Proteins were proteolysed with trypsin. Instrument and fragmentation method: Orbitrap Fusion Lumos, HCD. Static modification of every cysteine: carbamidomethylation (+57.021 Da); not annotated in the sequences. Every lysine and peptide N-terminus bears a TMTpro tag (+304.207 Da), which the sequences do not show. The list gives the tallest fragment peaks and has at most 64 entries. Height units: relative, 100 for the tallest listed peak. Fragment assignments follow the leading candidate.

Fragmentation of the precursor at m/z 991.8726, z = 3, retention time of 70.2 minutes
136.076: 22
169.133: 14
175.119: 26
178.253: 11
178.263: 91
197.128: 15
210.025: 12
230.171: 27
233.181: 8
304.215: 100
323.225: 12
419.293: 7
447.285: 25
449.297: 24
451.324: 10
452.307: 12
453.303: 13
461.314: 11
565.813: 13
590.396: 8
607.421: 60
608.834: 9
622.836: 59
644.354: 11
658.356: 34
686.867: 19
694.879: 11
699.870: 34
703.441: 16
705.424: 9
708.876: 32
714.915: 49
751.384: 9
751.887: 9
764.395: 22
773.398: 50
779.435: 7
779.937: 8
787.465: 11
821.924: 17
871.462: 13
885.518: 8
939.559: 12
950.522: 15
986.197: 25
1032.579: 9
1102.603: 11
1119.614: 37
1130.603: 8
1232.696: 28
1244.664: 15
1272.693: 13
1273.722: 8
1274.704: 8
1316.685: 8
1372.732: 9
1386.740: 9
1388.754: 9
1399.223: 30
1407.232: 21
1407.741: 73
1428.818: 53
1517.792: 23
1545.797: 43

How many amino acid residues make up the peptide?
Length: 19 residues.

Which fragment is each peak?
136.08 = imm(Y), 169.13 = internal PV-28, 175.12 = y1, 197.13 = internal PV, 304.22 = y2^2+, 461.31 = b1, 565.81 = b6^2+, 590.40 = y2-17, 607.42 = y2, 622.84 = b7^2+, 658.36 = b8^2+, 699.87 = b9-18^2+, 703.44 = b3, 705.42 = y3-17, 708.88 = b9^2+, 714.92 = y9^2+, 764.40 = b10-18^2+, 773.40 = b10^2+, 779.44 = y10^2+, 779.94 = y10^2+ iso1, 787.47 = b4-17, 821.92 = b11^2+, 871.46 = b12^2+, 885.52 = y4, 950.52 = b5-17, 986.20 = prec-17^3+, 1032.58 = y5, 1119.61 = y6, 1232.70 = y7, 1244.66 = b7, 1428.82 = y9, 1517.79 = a10, 1545.80 = b10

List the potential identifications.
RLETYYNATEPVISFYDKR
ID confidence: 0.99

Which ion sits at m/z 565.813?
The ion b6^2+ accounts for m/z 565.813: the first 6 residues (RLETYY), charge 2+.